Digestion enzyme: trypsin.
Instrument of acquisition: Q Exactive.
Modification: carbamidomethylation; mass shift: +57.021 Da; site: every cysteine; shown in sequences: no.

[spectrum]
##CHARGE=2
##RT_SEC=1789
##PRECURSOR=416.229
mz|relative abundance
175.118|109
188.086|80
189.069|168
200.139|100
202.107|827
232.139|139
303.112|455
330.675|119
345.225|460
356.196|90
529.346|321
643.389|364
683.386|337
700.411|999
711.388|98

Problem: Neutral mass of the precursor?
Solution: Taking the proton mass 1.00728 off the m/z and then multiplying by 2 gives 830.443 Da.

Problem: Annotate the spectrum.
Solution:
175.118	y1 +R
232.139	y2 +G
345.225	y3 +L
529.346	y5 +LA
643.389	y6 +N
700.411	y7 +G
189.069	b2 +MG
303.112	b3 +N
683.386	y7-NH3
356.196	internal GNLA

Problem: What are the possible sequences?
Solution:
1. MGNLALGR [almost certain]

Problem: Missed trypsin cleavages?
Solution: Missed sites: 0.

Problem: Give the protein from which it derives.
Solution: Netrin-4 (NTN4, A0A8C0NCN7), residues 67 to 74.

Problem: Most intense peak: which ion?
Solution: m/z 700.411 corresponds to y7, i.e. the last 7 residues (GNLALGR), charge 1+.

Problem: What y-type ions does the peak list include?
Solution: y1, y2, y3, y5, y6 and y7.